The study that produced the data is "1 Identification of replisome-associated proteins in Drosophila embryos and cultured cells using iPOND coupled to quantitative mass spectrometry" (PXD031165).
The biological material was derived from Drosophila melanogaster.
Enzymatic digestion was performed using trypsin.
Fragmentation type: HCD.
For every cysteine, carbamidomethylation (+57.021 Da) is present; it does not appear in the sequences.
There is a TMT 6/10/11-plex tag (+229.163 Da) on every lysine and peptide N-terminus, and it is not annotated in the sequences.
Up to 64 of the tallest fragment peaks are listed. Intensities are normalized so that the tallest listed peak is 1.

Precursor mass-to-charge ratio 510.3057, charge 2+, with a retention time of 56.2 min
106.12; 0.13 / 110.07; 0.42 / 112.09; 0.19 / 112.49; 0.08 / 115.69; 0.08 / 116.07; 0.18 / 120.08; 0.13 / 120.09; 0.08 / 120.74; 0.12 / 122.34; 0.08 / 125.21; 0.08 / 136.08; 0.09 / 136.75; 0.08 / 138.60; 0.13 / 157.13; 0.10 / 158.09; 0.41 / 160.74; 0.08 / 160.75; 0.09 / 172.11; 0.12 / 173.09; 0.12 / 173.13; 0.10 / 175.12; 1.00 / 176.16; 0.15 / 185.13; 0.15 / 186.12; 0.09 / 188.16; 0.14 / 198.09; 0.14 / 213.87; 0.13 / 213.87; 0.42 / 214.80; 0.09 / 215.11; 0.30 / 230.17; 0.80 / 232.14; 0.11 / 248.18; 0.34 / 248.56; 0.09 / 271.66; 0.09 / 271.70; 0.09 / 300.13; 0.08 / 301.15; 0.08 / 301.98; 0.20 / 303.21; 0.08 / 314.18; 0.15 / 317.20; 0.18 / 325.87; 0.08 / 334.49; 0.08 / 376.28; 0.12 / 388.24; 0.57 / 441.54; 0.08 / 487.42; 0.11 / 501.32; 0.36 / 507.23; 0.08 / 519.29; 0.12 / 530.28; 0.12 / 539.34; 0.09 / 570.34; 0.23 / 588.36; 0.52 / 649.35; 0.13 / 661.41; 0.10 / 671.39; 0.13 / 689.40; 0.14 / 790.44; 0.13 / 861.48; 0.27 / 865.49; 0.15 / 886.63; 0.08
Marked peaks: 175.12 y1 +R, 232.14 y2 +G, 519.29 y5 +STV, 317.20 b1 +S, 388.24 b2 +A, 501.32 b3 +I, 588.36 b4 +S, 689.40 b5 +T, 158.09 y1-NH3, 215.11 y2-NH3, 314.18 y3-NH3, 570.34 b4-H2O, 671.39 b5-H2O, 661.41 a5, 112.09 imm R-NH3, 230.17 whole tag
Sequences that fit:
1. SAISTVGR (99%)
PTMs: only the fixed ones; Calculated monoisotopic mass: 1018.5974 Da; Precursor error: -0.5 ppm; Bonds covered: 7 of 7; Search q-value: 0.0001; Protein match: Protein downstream neighbor of son homolog (hd, Q9VNA8); Species: Drosophila melanogaster; Measured neutral mass: 1018.597 Da; Order not fixed by the main ion series: none